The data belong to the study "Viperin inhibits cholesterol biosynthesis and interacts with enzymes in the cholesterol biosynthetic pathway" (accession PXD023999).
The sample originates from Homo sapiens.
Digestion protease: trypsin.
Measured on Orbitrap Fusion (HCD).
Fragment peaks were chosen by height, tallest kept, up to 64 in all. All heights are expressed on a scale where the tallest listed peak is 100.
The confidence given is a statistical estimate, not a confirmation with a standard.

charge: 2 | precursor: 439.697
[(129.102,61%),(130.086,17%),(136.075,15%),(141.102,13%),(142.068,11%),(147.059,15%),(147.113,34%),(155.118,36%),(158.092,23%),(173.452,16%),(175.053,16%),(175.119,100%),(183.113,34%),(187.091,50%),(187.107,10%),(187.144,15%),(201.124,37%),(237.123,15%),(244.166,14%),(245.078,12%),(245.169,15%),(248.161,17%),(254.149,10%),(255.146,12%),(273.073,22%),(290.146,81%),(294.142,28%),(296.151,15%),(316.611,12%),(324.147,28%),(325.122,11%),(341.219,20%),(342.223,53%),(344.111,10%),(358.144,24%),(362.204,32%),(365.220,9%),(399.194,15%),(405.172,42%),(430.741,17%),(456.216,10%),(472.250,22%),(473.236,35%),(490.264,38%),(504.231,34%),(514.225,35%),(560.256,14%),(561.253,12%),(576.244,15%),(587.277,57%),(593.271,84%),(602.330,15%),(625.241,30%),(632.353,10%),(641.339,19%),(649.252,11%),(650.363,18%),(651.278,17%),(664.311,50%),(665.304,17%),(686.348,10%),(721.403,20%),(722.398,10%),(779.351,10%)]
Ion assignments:
* 158.092 = y1-17
* 175.119 = y1
* 290.146 = y2
* 405.172 = y3
* 456.216 = b4-18
Proposed peptide: KEDTDDR, probability 80%
Measured neutral mass: 877.379 Da